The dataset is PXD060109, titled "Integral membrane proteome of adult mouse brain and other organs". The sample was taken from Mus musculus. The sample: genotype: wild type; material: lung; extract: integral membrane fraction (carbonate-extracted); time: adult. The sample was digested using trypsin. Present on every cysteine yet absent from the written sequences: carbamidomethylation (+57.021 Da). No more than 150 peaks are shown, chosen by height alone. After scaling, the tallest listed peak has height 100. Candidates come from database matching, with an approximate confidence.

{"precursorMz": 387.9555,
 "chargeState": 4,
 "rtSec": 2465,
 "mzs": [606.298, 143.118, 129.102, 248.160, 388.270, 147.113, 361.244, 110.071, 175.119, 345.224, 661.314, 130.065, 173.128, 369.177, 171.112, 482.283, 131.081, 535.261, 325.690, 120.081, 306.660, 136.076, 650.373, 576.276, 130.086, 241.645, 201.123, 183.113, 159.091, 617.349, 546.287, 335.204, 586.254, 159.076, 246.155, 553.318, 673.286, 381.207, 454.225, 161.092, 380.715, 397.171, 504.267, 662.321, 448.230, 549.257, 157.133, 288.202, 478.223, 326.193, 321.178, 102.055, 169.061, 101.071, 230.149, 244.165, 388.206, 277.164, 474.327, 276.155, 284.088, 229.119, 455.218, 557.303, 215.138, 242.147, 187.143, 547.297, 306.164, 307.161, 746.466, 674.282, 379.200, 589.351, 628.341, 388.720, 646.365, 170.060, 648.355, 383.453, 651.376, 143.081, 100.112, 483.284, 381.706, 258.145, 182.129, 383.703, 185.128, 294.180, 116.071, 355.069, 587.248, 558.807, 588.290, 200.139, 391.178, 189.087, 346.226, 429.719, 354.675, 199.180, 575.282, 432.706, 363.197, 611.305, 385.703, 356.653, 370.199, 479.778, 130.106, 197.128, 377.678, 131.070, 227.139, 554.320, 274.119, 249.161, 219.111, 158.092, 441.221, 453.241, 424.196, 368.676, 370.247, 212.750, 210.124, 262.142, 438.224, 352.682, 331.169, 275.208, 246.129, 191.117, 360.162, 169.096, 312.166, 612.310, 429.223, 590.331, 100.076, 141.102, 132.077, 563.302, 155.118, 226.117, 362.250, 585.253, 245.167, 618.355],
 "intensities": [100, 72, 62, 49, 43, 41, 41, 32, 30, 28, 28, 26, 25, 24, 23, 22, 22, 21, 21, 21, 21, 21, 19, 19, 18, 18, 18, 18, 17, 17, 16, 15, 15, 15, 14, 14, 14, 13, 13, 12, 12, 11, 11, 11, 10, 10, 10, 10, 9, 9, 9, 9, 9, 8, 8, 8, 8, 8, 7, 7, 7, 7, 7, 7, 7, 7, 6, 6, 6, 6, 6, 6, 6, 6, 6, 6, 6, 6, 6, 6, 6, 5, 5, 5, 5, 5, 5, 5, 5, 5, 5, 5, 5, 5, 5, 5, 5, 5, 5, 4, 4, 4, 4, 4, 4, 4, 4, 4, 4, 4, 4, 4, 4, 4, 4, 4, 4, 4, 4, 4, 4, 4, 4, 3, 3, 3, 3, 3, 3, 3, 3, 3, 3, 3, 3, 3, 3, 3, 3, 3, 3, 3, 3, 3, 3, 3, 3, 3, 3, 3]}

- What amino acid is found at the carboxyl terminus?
  Arginine, written R.

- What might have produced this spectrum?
  QVKDWNQPAHVAR
Estimated confidence: very strong, 99%
Next best: n/a

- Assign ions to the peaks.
  a1 (101.071), imm(H) (110.071), y1-NH3 (158.092), imm(W) (159.091), y1 (175.119), a2 (200.139), b2-H2O (210.124), y4^2+ (241.645), y4^2+ iso1 (242.147), y2 (246.155), y5^2+ (277.164), y6^2+ (325.690), y6^2+ iso1 (326.193), y3 (345.224), y3 iso1 (346.226), b6-NH3^2+ (377.678), y7-NH3^2+ (381.207), y7-NH3^2+ iso1 (381.706), precursor-H2O^4+ (383.453), precursor-NH3^4+ (383.703), y8-NH3^2+ (438.224), b4-H2O (453.241), b4-NH3 (454.225), y4 (482.283), y4 iso1 (483.284), y5 (553.318), y5 iso1 (554.320), y10-H2O^2+ (588.290), y6 (650.373), y6 iso1 (651.376)